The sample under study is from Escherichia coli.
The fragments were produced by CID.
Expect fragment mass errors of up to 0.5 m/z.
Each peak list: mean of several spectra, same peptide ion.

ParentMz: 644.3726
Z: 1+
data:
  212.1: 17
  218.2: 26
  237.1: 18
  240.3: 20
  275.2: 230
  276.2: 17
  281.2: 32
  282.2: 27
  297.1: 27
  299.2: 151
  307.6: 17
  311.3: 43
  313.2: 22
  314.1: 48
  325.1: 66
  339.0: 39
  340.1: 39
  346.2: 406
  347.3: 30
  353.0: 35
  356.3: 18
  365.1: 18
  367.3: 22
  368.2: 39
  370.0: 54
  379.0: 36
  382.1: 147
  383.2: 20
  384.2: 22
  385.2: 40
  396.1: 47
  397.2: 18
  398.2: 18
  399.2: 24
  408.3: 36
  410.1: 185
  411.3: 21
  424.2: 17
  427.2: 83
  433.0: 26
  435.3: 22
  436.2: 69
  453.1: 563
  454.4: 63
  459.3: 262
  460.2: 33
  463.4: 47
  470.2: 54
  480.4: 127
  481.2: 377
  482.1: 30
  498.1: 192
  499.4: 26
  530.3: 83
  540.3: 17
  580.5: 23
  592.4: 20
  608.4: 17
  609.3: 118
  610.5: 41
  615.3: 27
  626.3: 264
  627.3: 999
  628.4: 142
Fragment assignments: y3 at 275.2, y4 at 346.2, y5 at 459.3, y6 at 530.3, b3 at 299.2, b5 at 427.2, b6-NH3 at 481.2, precursor-H2O at 626.3, precursor-NH3 at 627.3, y5 M+1 at 460.2, b6-NH3 M+1 at 482.1
Interpretation: NALAGAK, firm
Modified residues: none; Intensity explained: 50%; Bonds covered: 5 of 6; Protein: 2',3'-cyclic-nucleotide 2'-phosphodiesterase/3'-nucleotidase (cpdB, P08331); Taxon: Escherichia coli; Residues the ladder does not order: A6-K7